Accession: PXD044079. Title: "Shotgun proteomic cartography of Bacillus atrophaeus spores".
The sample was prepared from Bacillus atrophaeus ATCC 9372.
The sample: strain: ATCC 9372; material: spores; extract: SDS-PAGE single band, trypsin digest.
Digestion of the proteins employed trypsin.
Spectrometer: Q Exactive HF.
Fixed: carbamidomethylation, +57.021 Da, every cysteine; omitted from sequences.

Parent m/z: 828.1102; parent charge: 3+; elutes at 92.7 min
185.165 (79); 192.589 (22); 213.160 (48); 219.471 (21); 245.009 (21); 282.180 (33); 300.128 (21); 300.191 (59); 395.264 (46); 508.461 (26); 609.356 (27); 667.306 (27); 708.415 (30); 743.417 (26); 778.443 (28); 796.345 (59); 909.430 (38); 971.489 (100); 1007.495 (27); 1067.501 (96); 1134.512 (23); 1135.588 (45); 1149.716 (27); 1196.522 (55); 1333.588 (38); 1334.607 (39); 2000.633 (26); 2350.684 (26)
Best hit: VISLKPDLVLAHESAISSSADAMK - 0.90
Modifications: none
Formula: C108H184N28O36S
Monoisotopic mass: 2481.3149 Da
Explained intensity: 72%
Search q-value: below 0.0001
Protein: Lipoprotein (BATR1942_14510, A0ABN3ZF54)
Residues: 112-135
Precursor neutral mass: 2481.309 Da
Order taken from the database: V1-I2, L4-K5, P6-A11, H12-E13, S14-A15, S17-K24
Labelled peaks: a2 at 185.165; b2 at 213.160; b3-H2O at 282.180; b3 at 300.191; b4-H2O at 395.264; int(PDLVLA) at 609.356; y13++ at 667.306; b13++ at 708.415; b14-NH3++ at 743.417; b15-H2O++ at 778.443; y8 at 796.345; y9 at 909.430; y19++ at 971.489; y11 at 1067.501; y22++ at 1135.588; b11 at 1149.716; y13 at 1333.588